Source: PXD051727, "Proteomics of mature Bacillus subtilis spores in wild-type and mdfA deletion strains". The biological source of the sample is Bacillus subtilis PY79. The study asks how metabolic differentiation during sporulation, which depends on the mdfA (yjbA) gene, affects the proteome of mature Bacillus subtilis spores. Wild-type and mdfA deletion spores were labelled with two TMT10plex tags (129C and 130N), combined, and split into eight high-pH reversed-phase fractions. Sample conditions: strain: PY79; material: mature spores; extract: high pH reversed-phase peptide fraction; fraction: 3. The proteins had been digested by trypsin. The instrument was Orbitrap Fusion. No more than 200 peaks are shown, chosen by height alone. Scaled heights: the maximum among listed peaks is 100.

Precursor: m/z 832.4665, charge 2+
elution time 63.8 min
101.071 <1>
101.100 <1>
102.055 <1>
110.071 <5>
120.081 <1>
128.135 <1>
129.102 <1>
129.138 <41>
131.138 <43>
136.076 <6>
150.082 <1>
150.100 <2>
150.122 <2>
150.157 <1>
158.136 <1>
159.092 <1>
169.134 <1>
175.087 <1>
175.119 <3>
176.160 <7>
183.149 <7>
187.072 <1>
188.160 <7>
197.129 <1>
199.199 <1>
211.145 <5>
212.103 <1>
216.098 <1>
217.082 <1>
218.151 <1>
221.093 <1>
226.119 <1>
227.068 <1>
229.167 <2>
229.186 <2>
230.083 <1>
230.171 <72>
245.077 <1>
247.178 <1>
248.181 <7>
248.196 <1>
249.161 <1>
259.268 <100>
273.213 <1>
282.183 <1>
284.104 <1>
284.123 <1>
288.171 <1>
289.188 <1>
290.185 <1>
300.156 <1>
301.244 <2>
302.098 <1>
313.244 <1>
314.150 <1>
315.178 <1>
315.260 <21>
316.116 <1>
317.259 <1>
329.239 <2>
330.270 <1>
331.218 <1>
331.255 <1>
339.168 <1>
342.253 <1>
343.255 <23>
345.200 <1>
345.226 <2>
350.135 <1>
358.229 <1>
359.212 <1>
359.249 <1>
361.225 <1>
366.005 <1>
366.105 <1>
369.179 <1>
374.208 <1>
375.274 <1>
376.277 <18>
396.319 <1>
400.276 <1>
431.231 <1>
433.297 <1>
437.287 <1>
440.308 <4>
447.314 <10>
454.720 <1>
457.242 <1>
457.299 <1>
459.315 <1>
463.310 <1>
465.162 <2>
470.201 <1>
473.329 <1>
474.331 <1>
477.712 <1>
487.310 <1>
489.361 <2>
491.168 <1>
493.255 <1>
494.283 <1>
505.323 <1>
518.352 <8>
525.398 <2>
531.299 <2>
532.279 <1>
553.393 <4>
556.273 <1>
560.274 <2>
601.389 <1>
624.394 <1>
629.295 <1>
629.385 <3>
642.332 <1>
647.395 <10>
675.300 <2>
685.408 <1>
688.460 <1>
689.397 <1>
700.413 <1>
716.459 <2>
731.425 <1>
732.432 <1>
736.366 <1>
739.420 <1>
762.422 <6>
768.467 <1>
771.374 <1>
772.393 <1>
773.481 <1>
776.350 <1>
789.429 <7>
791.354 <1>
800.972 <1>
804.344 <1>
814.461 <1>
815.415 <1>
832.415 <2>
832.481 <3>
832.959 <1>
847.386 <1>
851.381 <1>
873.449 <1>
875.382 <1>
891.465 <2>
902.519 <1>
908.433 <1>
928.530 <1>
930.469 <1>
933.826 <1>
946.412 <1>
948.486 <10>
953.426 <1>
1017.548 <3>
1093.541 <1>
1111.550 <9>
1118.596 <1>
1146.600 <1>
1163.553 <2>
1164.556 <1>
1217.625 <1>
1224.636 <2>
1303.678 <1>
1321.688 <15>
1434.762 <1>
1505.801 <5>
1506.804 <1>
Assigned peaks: y1 +K(tmt) = 376.28; y2 +A = 447.31; y3 +A = 518.35; y4 +E = 647.40; y5 +D = 762.42; y6 +E = 891.47; y7 +G = 948.49; y8 +Y = 1111.55; y8^2 = 556.27; y9 +L = 1224.64; y10 +P = 1321.69; b1 +(tmt)-L = 343.26; b2 +P = 440.31; b3 +L = 553.39; b4 +Y = 716.46; b5 +G = 773.48; b6 +E = 902.52; b7 +D = 1017.55; b8 +E = 1146.60; b9 +A = 1217.63; y1-NH3 = 359.25; y4-H2O = 629.39; y6-H2O = 873.45; y7-H2O = 930.47; y8-H2O = 1093.54; y10-H2O = 1303.68; a1 = 315.26; a3 = 525.40; a4 = 688.46; a8 = 1118.60; int. GED = 302.10; int. DEA = 316.12; int. YGE = 350.14; int. PLY = 374.21; int. PLYG = 431.23; int. YGED = 465.16; int. PLYGE = 560.27; int. PLYGED = 675.30; immonium E = 102.06; immonium Y = 136.08; cleaved tag = 230.17; reporter = 128.14; reporter = 129.14; reporter = 131.14
Sequence: (tmt)-LPLYGEDEAAK(tmt)
Confidence: 99%
Chemical formula: C70[13C]8H124N14[15N]2O23
Cleavages seen: 10 of 10
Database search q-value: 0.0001
From protein: Valine--tRNA ligase (valS, Q05873)
Protein positions: 656-666